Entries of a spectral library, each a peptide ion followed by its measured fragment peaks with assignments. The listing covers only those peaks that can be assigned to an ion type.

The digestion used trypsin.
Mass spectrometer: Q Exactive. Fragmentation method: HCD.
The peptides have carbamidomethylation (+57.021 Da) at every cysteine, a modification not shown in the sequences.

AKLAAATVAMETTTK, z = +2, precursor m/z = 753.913
mz[129.102] = 100 <y1-H2O>
mz[130.086] = 8 <y1-NH3>
mz[147.113] = 10 <y1>
mz[183.113] = 5 <b2-NH3>
mz[185.128] = 7 <int. LA>
mz[200.139] = 35 <b2>
mz[248.161] = 4 <y2>
mz[254.150] = 4 <int. ATV-H2O>
mz[256.164] = 6 <int. LAA>
mz[272.160] = 4 <int. ATV>
mz[295.213] = 23 <b3-H2O>
mz[313.224] = 21 <b3>
mz[327.202] = 5 <int. LAAA>
mz[349.208] = 8 <y3>
mz[384.261] = 15 <b4>
mz[438.272] = 5 <b5-NH3>
mz[450.256] = 14 <y4>
mz[455.298] = 10 <b5>
mz[526.336] = 4 <b6>
mz[579.299] = 9 <y5>
mz[710.337] = 10 <y6>
mz[781.376] = 19 <y7>
mz[880.450] = 9 <y8>
mz[981.489] = 20 <y9>
mz[1052.530] = 18 <y10>
mz[1123.567] = 27 <y11>
mz[1194.605] = 28 <y12>
mz[1307.696] = 12 <y13>
Probability correct: 0.99

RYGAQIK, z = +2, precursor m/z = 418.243
mz[129.102] = 74 <y1-H2O>
mz[130.087] = 56 <y1-NH3>
mz[136.076] = 15 <immonium Y>
mz[147.113] = 53 <y1>
mz[260.197] = 12 <y2>
mz[377.193] = 11 <b3>
mz[420.236] = 15 <a4>
mz[448.231] = 58 <b4>
mz[548.294] = 43 <a5>
mz[559.263] = 10 <b5-NH3>
mz[576.289] = 100 <b5>
mz[661.378] = 57 <a6>
mz[689.372] = 12 <b6>
Probability correct: 0.90

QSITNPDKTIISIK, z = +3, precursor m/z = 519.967
mz[129.102] = 100 <y1-H2O>
mz[130.087] = 48 <y1-NH3>
mz[147.113] = 60 <y1>
mz[198.087] = 22 <b2-H2O>
mz[216.098] = 17 <b2>
mz[260.197] = 16 <y2>
mz[341.183] = 15 <int. PDK>
mz[347.228] = 23 <y3>
mz[460.312] = 23 <y4>
mz[507.814] = 21 <y9^2+>
mz[526.261] = 19 <b5-H2O>
mz[674.447] = 20 <y6>
mz[1014.620] = 20 <y9>
Probability correct: 0.99

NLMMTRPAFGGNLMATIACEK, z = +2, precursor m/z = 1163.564
mz[129.102] = 42 <y1-H2O>
mz[133.042] = 14 <immonium C(cam)>
mz[147.112] = 20 <y1>
mz[200.139] = 39 <a2>
mz[228.135] = 25 <b2>
mz[258.142] = 20 <y2-H2O>
mz[276.154] = 27 <y2>
mz[359.176] = 25 <b3>
mz[436.188] = 100 <y3>
mz[507.222] = 74 <y4>
mz[620.313] = 34 <y5>
mz[702.355] = 20 <b13^2+>
mz[721.354] = 35 <y6>
mz[747.367] = 27 <b6>
mz[792.390] = 20 <y7>
mz[1154.573] = 18 <parent-H2O^2+>
mz[1534.738] = 23 <b14>
mz[1605.795] = 22 <b15>
Probability correct: 0.99